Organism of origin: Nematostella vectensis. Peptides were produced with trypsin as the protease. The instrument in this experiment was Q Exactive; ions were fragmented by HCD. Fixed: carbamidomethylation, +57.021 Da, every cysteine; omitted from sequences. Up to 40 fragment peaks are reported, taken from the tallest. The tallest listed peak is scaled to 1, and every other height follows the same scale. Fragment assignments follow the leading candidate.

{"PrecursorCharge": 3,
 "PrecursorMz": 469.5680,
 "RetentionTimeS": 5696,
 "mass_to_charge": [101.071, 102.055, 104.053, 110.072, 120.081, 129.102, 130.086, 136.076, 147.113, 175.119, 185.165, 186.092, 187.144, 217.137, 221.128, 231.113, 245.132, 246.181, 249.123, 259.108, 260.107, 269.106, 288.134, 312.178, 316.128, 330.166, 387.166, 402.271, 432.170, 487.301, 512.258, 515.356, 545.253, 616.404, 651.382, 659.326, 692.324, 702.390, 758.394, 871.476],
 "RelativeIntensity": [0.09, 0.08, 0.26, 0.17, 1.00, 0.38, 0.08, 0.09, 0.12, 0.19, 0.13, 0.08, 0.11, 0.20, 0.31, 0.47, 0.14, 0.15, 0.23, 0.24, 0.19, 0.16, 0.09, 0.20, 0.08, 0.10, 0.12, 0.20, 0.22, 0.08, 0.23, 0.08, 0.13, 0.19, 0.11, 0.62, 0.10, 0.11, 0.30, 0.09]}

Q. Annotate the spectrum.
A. y1 at 175.119, y2 at 312.178, y4 at 512.258, y5 at 659.326, y5^2 at 330.166, y6 at 758.394, y7 at 871.476, b2-H2O at 259.108, b3-H2O at 316.128, b4-H2O at 387.166, a1 at 102.055, a2 at 249.123, ML-CO internal at 217.137, ML internal at 245.132, GAM internal at 260.107, immonium M at 104.053, immonium H at 110.072, immonium F at 120.081

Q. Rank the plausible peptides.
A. EFGAMLVFAEHR, probability 99%